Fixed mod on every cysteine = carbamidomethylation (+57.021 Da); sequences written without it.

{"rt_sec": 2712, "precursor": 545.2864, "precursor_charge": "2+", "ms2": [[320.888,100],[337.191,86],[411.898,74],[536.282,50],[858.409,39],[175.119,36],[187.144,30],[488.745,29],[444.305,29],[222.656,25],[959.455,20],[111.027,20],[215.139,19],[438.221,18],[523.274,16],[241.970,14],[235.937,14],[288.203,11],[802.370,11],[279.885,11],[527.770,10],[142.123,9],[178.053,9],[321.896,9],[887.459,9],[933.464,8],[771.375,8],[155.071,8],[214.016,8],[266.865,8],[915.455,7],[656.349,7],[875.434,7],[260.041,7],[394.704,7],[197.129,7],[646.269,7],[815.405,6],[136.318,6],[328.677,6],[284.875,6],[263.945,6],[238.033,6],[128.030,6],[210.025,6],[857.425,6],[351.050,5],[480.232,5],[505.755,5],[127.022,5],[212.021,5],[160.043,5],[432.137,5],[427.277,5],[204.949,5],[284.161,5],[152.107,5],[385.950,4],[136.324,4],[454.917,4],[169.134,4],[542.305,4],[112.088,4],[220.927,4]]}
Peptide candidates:
1. LTSDNDRLR | high
Mods: none
Theoretical neutral mass: 1088.5574 Da
Matched intensity: 52%
Bond coverage: 7 of 8
Source protein: CCAAT/enhancer-binding protein alpha (CEBPA, P49715)
Stretches of unproven order: N5-D6
Annotated peaks: 112.09 -> Imm-R-NH3; 175.12 -> y1; 187.14 -> a2; 197.13 -> b2-H2O; 215.14 -> b2; 284.16 -> b3-H2O; 288.20 -> y2; 328.68 -> y5-NH3²⁺; 337.19 -> y5²⁺; 394.70 -> y6²⁺; 427.28 -> y3-NH3; 432.14 -> internal-SDND; 438.22 -> y7²⁺; 444.31 -> y3; 480.23 -> y8-NH3²⁺; 488.75 -> y8²⁺; 536.28 -> precursor-H2O²⁺; 542.31 -> y4-NH3; 646.27 -> b6; 656.35 -> y5-NH3; 771.38 -> y6-NH3; 802.37 -> b7; 857.43 -> y7-H2O; 858.41 -> y7-NH3; 875.43 -> y7; 887.46 -> a8; 915.46 -> b8; 959.46 -> y8-NH3

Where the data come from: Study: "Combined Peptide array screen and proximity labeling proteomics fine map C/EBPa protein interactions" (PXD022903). Sample source (organism): Homo sapiens. Sample details: strain: NB4; material: cells; extract: neutravidin pulldown of biotinylated proteins; method: BioID, label-free DDA, Q Exactive HF-X. Protease used: trypsin. Tandem mass spectra were obtained by HCD.